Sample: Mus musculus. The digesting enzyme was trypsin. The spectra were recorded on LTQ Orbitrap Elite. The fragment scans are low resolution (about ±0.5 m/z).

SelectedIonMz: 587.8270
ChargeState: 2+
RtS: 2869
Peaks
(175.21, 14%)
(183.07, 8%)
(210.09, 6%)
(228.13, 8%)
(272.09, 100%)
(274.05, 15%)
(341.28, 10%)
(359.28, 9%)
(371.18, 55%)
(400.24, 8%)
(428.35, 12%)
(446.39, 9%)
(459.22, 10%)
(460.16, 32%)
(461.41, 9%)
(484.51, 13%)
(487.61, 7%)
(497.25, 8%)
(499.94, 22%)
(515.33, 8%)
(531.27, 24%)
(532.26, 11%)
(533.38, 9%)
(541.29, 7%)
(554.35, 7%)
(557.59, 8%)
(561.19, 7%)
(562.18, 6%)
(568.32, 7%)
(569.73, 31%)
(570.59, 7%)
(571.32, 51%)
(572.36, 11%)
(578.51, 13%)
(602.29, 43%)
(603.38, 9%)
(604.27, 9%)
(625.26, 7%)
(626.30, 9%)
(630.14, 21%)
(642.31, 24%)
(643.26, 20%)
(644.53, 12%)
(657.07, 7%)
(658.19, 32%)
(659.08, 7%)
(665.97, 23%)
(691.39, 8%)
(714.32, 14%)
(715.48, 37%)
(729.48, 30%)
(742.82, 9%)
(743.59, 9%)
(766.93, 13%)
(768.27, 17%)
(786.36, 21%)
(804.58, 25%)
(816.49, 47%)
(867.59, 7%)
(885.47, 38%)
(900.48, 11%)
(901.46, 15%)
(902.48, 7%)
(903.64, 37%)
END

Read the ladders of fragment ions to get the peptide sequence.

From precursor m/z 587.8270 and charge 2+, the neutral mass comes to 1173.639 Da.

y series from the C-terminal end, starting value H2O + H+ (19.018):
y1 175.21: +156.19 = R
y2 272.09: +96.88 = P
y3 371.18: +99.09 = V
y4 484.51: +113.33 = L/I
y5 571.32: +86.81 = S
y6 642.31: +70.99 = A
y7 729.48: +87.17 = S
y8 816.49: +87.01 = S
Between the last y ion and the whole peptide (MH+): 358.16 = an open gap

We read the b series from the N-terminus, starting from a proton (1.007):
b ion 359.28: +358.27 = an open gap
b ion 446.39: +87.11 = S
b ion 691.39: +245.00 = maybe M + N; order not shown
b ion 804.58: +113.19 = L/I
b ion 903.64: +99.06 = V
MH+ less water exceeds the last b ion by 253.00, corresponding to maybe P + R; order not shown

Combined: [358.27]SSASLVPR. These steps give only the mass of each gap. L stands for leucine or isoleucine, which have the same mass.

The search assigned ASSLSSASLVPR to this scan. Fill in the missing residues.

358.27: ASSL, 358.185 by calculation
Peptide mass: 1173.635 Da (calculated).

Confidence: high
Fragment annotation: 175.21 -> y1 | 228.13 -> b3-H2O | 272.09 -> y2 | 341.28 -> b4-H2O | 359.28 -> b4 | 371.18 -> y3 | 428.35 -> b5-H2O | 446.39 -> b5 | 484.51 -> y4 | 515.33 -> b6-H2O | 554.35 -> y5-NH3 | 571.32 -> y5 | 572.36 -> y5+i | 625.26 -> y6-NH3 | 642.31 -> y6 | 691.39 -> b8 | 729.48 -> y7 | 786.36 -> b9-H2O | 804.58 -> b9 | 816.49 -> y8 | 885.47 -> b10-H2O | 903.64 -> b10